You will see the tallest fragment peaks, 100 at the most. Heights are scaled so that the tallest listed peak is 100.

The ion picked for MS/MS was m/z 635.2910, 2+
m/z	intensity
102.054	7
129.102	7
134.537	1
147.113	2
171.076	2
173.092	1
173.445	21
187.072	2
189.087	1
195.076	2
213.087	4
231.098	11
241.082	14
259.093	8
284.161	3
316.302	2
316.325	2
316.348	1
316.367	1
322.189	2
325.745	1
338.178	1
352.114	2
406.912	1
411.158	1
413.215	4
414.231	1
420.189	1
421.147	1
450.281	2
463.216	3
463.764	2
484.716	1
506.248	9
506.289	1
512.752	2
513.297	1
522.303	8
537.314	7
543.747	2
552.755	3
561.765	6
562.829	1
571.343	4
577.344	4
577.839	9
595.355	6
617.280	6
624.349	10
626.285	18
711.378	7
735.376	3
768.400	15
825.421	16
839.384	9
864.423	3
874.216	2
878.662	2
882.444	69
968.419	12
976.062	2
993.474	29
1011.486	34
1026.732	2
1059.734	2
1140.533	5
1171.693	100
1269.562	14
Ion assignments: {"882.444": "y9", "1011.486": "y10", "993.474": "y10-H2O", "626.285": "parent-H2O 2+", "825.421": "y8", "768.400": "y7", "241.082": "b2-H2O", "231.098": "a2", "624.349": "y5", "506.248": "y10 2+", "259.093": "b2", "711.378": "y6", "102.054": "a1", "537.314": "y4", "561.765": "y11-H2O 2+", "1140.533": "y11", "413.215": "y8 2+", "864.423": "y9-H2O", "552.755": "b11 2+", "322.189": "y2", "450.281": "y3", "187.072": "internal EG", "543.747": "b11-H2O 2+"}
Potential peptides: {"EEEGGGSSSKRF": "99%"}
Modifications: none; Elemental formula: C51H80N16O22; Calculated monoisotopic mass: 1268.5633 Da; Precursor mass error: +3.3 ppm; Intensity explained: 52%; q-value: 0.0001; Source protein: Tyrosine-protein kinase ABL1 (ABL1, P00519); Measured neutral mass: 1268.567 Da; Residues whose order the peaks leave open: none

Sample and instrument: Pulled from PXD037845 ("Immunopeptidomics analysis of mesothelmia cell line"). Organism: Homo sapiens. Prep note: protease digestion skipped. Spectra were acquired on Orbitrap Fusion.